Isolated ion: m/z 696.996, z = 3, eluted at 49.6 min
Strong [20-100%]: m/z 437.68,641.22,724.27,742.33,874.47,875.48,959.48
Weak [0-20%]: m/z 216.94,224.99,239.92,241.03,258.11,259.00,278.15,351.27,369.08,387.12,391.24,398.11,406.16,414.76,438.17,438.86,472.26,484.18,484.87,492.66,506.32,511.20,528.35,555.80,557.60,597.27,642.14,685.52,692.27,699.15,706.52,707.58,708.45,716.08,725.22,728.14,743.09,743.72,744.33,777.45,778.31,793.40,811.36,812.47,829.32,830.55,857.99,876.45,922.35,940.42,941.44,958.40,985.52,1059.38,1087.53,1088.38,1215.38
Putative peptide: SHTSDLTSEEQPASLDIMK
Conf.: very high
Alternative assignments: none in contention
Modifications: none
Chemical formula: C86H141N23O35S
Intensity explained: 52%
Cleavages seen: 12 of 18
Observed mass: 2087.966 Da
Order taken from the database: S1-H2, T3-L6, S14-L15, M18-K19
Ion assignments:
224.99,b2
278.15,y2
391.24,y3
437.68,y8²⁺
506.32,y4
641.22,b6
692.27,b13²⁺
706.52,y6
724.27,b7-H2O
725.22,b7-H2O+i
742.33,b7
777.45,y7
778.31,y7+i
811.36,b8-H2O
812.47,b8-H2O+i
829.32,b8
874.47,y8
875.48,y8+i
940.42,b9-H2O
958.40,b9
985.52,y9-NH3
1087.53,b10
1088.38,b10+i
1215.38,b11

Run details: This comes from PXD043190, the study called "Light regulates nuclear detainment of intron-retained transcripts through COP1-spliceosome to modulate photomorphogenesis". Taxon: Arabidopsis thaliana. enzyme=trypsin. The measurements used Orbitrap Fusion as the mass spectrometer and HCD for fragmentation. Fragment masses are of low resolution, good to about 0.5 m/z.